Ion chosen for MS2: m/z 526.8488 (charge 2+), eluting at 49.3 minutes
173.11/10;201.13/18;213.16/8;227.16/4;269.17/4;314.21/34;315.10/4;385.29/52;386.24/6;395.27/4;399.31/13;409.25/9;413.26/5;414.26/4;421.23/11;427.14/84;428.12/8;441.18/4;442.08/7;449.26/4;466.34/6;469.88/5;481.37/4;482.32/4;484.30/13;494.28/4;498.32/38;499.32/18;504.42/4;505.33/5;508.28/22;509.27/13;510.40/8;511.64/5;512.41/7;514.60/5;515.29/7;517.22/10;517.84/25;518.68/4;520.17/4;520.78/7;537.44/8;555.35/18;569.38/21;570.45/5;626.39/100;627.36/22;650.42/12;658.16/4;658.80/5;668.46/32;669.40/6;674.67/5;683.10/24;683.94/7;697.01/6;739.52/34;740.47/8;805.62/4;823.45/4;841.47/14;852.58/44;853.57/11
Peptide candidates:
* TVLLGALPLR: 99%
Modified residues: none; Chemical formula: C49H89N13O12; Precursor mass error: +7.3 ppm; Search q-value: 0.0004
Ions assigned:
173.11/10 (a2);201.13/18 (b2);213.16/8 (?);227.16/4 (?);269.17/4 (?);314.21/34 (b3);315.10/4 (?);385.29/52 (y3);386.24/6 (y3 isotope);395.27/4 (?);399.31/13 (a4);409.25/9 (b4-H2O);413.26/5 (?);414.26/4 (?);421.23/11 (?);427.14/84 (y8^2+ or b4);428.12/8 (?);441.18/4 (?);442.08/7 (?);449.26/4 (?);466.34/6 (b5-H2O);469.88/5 (?);481.37/4 (y4-NH3);482.32/4 (?);484.30/13 (b5);494.28/4 (?);498.32/38 (y4);499.32/18 (?);504.42/4 (?);505.33/5 (?);508.28/22 (?);509.27/13 (?);510.40/8 (?);511.64/5 (?);512.41/7 (?);514.60/5 (?);515.29/7 (?);517.22/10 (?);517.84/25 (precursor-H2O^2+);518.68/4 (?);520.17/4 (?);520.78/7 (?);537.44/8 (b6-H2O);555.35/18 (b6);569.38/21 (y5);570.45/5 (y5 isotope);626.39/100 (y6);627.36/22 (y6 isotope);650.42/12 (b7-H2O);658.16/4 (?);658.80/5 (?);668.46/32 (b7);669.40/6 (b7 isotope);674.67/5 (?);683.10/24 (?);683.94/7 (?);697.01/6 (?);739.52/34 (y7);740.47/8 (y7 isotope);805.62/4 (?);823.45/4 (?);841.47/14 (?);852.58/44 (y8);853.57/11 (y8 isotope)

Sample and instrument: Peptides were fragmented with CID and the spectra were recorded on Orbitrap Fusion ETD. Fragments were measured at unit resolution, so match them within 0.5 m/z. The sample consists of synthetic peptides.